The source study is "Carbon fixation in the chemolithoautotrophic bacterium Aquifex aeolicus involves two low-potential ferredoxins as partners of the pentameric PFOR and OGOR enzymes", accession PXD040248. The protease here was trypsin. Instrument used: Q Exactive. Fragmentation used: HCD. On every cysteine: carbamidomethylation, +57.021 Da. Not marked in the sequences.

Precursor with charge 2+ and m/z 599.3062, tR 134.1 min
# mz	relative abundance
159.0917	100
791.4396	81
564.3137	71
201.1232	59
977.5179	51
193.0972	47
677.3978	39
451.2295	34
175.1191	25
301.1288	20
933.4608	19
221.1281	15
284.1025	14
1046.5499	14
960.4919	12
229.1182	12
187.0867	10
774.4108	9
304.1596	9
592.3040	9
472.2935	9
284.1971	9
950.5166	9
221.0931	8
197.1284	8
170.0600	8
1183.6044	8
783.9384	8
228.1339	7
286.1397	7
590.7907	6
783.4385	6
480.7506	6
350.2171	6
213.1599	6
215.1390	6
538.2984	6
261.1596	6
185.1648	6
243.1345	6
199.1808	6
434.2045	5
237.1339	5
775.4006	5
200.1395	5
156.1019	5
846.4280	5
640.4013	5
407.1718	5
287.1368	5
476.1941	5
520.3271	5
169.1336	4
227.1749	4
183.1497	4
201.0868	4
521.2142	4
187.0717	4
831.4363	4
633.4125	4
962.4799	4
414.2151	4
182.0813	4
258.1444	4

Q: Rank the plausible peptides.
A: GYWNILFER (99%)

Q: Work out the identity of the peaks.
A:
Imm-W: 159.0917
y1: 175.1191
a2: 193.0972
int IL-CO: 199.1808
int NI-CO: 200.1395
b2: 221.0931
int IL: 227.1749
int NI: 228.1339
int LF: 261.1596
y2-NH3: 287.1368
int WN: 301.1288
y2: 304.1596
b3: 407.1718
int WNI: 414.2151
y3-NH3: 434.2045
y3: 451.2295
y7-NH3²⁺: 480.7506
b4: 521.2142
y4: 564.3137
precursor-NH3²⁺: 590.7907
y5: 677.3978
y6-NH3: 774.4108
y6: 791.4396
y7-NH3: 960.4919
y7: 977.5179
Looks chimeric with: DIGLIVHLSASTDLSPR, charge 3, m/z 598.66; its peaks: b2 229.1182, b3 286.1397, y8 846.4280, y9 933.4608, y10 1046.5499, y11 1183.6044